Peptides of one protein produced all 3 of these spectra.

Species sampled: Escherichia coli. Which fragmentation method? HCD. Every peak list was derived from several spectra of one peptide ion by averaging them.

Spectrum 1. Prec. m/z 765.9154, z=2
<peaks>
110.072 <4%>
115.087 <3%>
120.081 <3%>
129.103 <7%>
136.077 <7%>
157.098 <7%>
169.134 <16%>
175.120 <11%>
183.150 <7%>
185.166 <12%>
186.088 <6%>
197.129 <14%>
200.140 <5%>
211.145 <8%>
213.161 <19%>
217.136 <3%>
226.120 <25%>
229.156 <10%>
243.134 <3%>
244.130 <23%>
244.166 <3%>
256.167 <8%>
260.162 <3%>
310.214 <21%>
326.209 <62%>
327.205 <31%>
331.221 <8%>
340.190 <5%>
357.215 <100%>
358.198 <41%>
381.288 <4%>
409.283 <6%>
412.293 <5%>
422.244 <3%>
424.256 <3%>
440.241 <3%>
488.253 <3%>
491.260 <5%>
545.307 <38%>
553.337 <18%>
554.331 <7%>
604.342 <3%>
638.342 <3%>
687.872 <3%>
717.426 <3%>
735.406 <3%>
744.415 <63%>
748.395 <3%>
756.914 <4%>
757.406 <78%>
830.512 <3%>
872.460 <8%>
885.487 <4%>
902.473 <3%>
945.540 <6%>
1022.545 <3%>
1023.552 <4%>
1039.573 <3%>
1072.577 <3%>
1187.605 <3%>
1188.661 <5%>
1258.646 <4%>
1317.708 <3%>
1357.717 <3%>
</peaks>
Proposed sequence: [Carbamyl]-LVADSITSQLERR
Certainty: confident
Fragment ions:
<peaks>
110.072 <4%> unassigned
115.087 <3%> unassigned
120.081 <3%> unassigned
129.103 <7%> a1
136.077 <7%> unassigned
157.098 <7%> b1
169.134 <16%> unassigned
175.120 <11%> y1
183.150 <7%> unassigned
185.166 <12%> unassigned
186.088 <6%> unassigned
197.129 <14%> unassigned
200.140 <5%> unassigned
211.145 <8%> unassigned
213.161 <19%> unassigned
217.136 <3%> unassigned
226.120 <25%> unassigned
229.156 <10%> unassigned
243.134 <3%> unassigned
244.130 <23%> unassigned
244.166 <3%> unassigned
256.167 <8%> b2
260.162 <3%> unassigned
310.214 <21%> unassigned
326.209 <62%> unassigned
327.205 <31%> b3
331.221 <8%> y2
340.190 <5%> unassigned
357.215 <100%> unassigned
358.198 <41%> unassigned
381.288 <4%> unassigned
409.283 <6%> unassigned
412.293 <5%> unassigned
422.244 <3%> unassigned
424.256 <3%> unassigned
440.241 <3%> unassigned
488.253 <3%> unassigned
491.260 <5%> unassigned
545.307 <38%> y9(2+)
553.337 <18%> unassigned
554.331 <7%> unassigned
604.342 <3%> unassigned
638.342 <3%> y11(2+)
687.872 <3%> y12(2+)
717.426 <3%> unassigned
735.406 <3%> unassigned
744.415 <63%> unassigned
748.395 <3%> unassigned
756.914 <4%> p-18(2+)
757.406 <78%> p-17(2+)
830.512 <3%> unassigned
872.460 <8%> y7-17
885.487 <4%> unassigned
902.473 <3%> unassigned
945.540 <6%> unassigned
1022.545 <3%> unassigned
1023.552 <4%> unassigned
1039.573 <3%> unassigned
1072.577 <3%> y9-17
1187.605 <3%> y10-17
1188.661 <5%> unassigned
1258.646 <4%> y11-17
1317.708 <3%> unassigned
1357.717 <3%> y12-17
</peaks>

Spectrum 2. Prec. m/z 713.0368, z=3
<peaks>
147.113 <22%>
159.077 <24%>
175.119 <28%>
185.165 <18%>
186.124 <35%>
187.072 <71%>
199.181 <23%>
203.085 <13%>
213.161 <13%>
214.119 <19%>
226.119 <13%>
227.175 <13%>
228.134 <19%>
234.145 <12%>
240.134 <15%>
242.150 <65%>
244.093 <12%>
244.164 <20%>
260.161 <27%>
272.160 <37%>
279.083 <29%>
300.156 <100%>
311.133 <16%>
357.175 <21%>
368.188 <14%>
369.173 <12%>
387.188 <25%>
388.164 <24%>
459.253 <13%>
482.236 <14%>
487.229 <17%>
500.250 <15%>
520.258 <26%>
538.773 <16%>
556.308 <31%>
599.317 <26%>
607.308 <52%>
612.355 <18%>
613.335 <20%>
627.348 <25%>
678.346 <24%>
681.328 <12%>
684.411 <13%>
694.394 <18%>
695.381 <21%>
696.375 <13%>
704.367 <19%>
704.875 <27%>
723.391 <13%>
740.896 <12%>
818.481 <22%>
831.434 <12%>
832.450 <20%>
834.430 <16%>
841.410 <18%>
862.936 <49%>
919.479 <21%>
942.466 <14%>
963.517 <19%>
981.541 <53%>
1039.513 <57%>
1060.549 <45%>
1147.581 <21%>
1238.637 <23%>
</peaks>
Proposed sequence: GEILGGMAAVEQPEKPAAQP[Oxidation]K
Certainty: confident
Fragment ions:
<peaks>
147.113 <22%> y1
159.077 <24%> a2
175.119 <28%> unassigned
185.165 <18%> unassigned
186.124 <35%> unassigned
187.072 <71%> b2
199.181 <23%> unassigned
203.085 <13%> unassigned
213.161 <13%> unassigned
214.119 <19%> unassigned
226.119 <13%> unassigned
227.175 <13%> unassigned
228.134 <19%> int LGG
234.145 <12%> unassigned
240.134 <15%> int PAA
242.150 <65%> y2-18
244.093 <12%> unassigned
244.164 <20%> unassigned
260.161 <27%> y2
272.160 <37%> a3
279.083 <29%> unassigned
300.156 <100%> b3
311.133 <16%> unassigned
357.175 <21%> int VEQ
368.188 <14%> int PAAQ
369.173 <12%> unassigned
387.188 <25%> unassigned
388.164 <24%> unassigned
459.253 <13%> y4
482.236 <14%> unassigned
487.229 <17%> unassigned
500.250 <15%> unassigned
520.258 <26%> unassigned
538.773 <16%> unassigned
556.308 <31%> unassigned
599.317 <26%> unassigned
607.308 <52%> unassigned
612.355 <18%> unassigned
613.335 <20%> unassigned
627.348 <25%> y6
678.346 <24%> unassigned
681.328 <12%> unassigned
684.411 <13%> unassigned
694.394 <18%> unassigned
695.381 <21%> unassigned
696.375 <13%> unassigned
704.367 <19%> unassigned
704.875 <27%> y13(2+)
723.391 <13%> unassigned
740.896 <12%> unassigned
818.481 <22%> unassigned
831.434 <12%> unassigned
832.450 <20%> unassigned
834.430 <16%> y16(2+)
841.410 <18%> unassigned
862.936 <49%> y17(2+)
919.479 <21%> y18(2+)
942.466 <14%> unassigned
963.517 <19%> unassigned
981.541 <53%> y9
1039.513 <57%> unassigned
1060.549 <45%> unassigned
1147.581 <21%> unassigned
1238.637 <23%> y11
</peaks>

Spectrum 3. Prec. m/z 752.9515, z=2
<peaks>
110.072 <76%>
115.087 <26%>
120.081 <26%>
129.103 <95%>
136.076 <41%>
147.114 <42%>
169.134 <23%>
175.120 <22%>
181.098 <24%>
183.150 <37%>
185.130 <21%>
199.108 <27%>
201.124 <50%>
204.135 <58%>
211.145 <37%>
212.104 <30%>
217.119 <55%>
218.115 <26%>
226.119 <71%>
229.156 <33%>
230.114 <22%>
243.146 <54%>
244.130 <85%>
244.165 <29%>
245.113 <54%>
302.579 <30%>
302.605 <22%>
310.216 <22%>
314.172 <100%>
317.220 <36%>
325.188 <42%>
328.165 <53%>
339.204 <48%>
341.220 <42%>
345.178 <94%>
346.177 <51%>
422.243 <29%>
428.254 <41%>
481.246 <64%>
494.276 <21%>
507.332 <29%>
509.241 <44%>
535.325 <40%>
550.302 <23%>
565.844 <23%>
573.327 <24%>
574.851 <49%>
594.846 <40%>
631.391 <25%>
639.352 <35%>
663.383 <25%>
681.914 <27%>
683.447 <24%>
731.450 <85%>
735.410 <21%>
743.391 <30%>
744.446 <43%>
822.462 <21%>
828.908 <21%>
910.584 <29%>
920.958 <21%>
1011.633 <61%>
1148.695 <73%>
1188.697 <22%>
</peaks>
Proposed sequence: VT[Carbamyl]IHTARPGIVIGK
Certainty: confident
Fragment ions:
<peaks>
110.072 <76%> imm(H)
115.087 <26%> unassigned
120.081 <26%> unassigned
129.103 <95%> y1-18
136.076 <41%> unassigned
147.114 <42%> y1
169.134 <23%> unassigned
175.120 <22%> unassigned
181.098 <24%> unassigned
183.150 <37%> unassigned
185.130 <21%> unassigned
199.108 <27%> unassigned
201.124 <50%> unassigned
204.135 <58%> y2
211.145 <37%> unassigned
212.104 <30%> unassigned
217.119 <55%> unassigned
218.115 <26%> unassigned
226.119 <71%> b2-18
229.156 <33%> unassigned
230.114 <22%> unassigned
243.146 <54%> unassigned
244.130 <85%> b2
244.165 <29%> unassigned
245.113 <54%> unassigned
302.579 <30%> unassigned
302.605 <22%> unassigned
310.216 <22%> unassigned
314.172 <100%> unassigned
317.220 <36%> y3
325.188 <42%> unassigned
328.165 <53%> unassigned
339.204 <48%> b3-18
341.220 <42%> unassigned
345.178 <94%> unassigned
346.177 <51%> unassigned
422.243 <29%> unassigned
428.254 <41%> unassigned
481.246 <64%> unassigned
494.276 <21%> b4
507.332 <29%> unassigned
509.241 <44%> unassigned
535.325 <40%> unassigned
550.302 <23%> unassigned
565.844 <23%> y11-18(2+)
573.327 <24%> unassigned
574.851 <49%> y11(2+)
594.846 <40%> b11(2+)
631.391 <25%> y12(2+)
639.352 <35%> unassigned
663.383 <25%> unassigned
681.914 <27%> unassigned
683.447 <24%> y7
731.450 <85%> unassigned
735.410 <21%> unassigned
743.391 <30%> unassigned
744.446 <43%> p-17(2+)
822.462 <21%> b7
828.908 <21%> unassigned
910.584 <29%> y9
920.958 <21%> unassigned
1011.633 <61%> y10
1148.695 <73%> y11
1188.697 <22%> b11
</peaks>

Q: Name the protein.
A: Small ribosomal subunit protein uS3 (rpsC, P0A7V3).

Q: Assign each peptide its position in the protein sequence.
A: VTIHTARPGIVIGK (66-79), LVADSITSQLERR (115-127), GEILGGMAAVEQPEKPAAQPK (205-225).

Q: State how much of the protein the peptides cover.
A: 48 of 233 amino acid residues (21%).